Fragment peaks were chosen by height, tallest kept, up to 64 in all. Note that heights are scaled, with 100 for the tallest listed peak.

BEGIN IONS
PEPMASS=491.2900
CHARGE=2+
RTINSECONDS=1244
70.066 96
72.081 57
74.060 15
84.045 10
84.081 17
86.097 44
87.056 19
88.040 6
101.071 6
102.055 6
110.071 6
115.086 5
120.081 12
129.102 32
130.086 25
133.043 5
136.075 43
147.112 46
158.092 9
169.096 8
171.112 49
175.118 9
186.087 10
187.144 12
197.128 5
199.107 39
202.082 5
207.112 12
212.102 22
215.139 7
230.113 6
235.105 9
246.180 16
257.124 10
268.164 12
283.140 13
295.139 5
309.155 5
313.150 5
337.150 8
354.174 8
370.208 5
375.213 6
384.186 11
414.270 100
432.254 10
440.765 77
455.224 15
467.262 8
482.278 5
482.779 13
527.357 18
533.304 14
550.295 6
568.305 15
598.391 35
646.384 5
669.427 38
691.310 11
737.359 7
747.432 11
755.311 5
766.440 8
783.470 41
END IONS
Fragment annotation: 147.112 (y1 +K) | 246.180 (y2 +V) | 414.270 (y4 +PA) | 527.357 (y5 +I) | 598.391 (y6 +A) | 669.427 (y7 +A) | 783.470 (y8 +N) | 440.765 (y9²⁺ +P) | 199.107 (b2 +TP) | 313.150 (b3 +N) | 384.186 (b4 +A) | 455.224 (b5 +A) | 568.305 (b6 +I) | 129.102 (y1-H2O) | 130.086 (y1-NH3) | 766.440 (y8-NH3) | 432.254 (y9-NH3²⁺) | 295.139 (b3-H2O) | 550.295 (b6-H2O) | 74.060 (a1) | 171.112 (a2) | 482.779 (prec-NH3²⁺) | 158.092 (NA-CO internal) | 169.096 (PA internal) | 186.087 (NA internal) | 212.102 (PN internal) | 257.124 (NAA internal) | 268.164 (PAV internal) | 283.140 (PNA internal) | 354.174 (PNAA internal) | 370.208 (NAAI internal) | 467.262 (PNAAI internal) | 70.066 (imm P) | 72.081 (imm V) | 84.081 (imm K-NH3) | 86.097 (imm L/I) | 87.056 (imm N)
Peptide candidates: {"TPNAAIPAVK": "confident, 99%"}
Elemental formula: C44H76N12O13 | Monoisotopic mass: 980.5655 Da | Precursor error: -0.0 ppm | Explained intensity: 80% | Backbone bonds with an ion: 8 of 9 | Taxon: Nezara viridula | Order not shown by the fragments: P7-A8

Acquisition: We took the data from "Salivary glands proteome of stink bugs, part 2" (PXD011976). Material from Nezara viridula was analysed. Sample conditions: material: salivary glands; sex and stage: mature female; extract: soluble protein extract, trypsin digest. Digest: trypsin. Mass spectrometer used: Q Exactive Plus.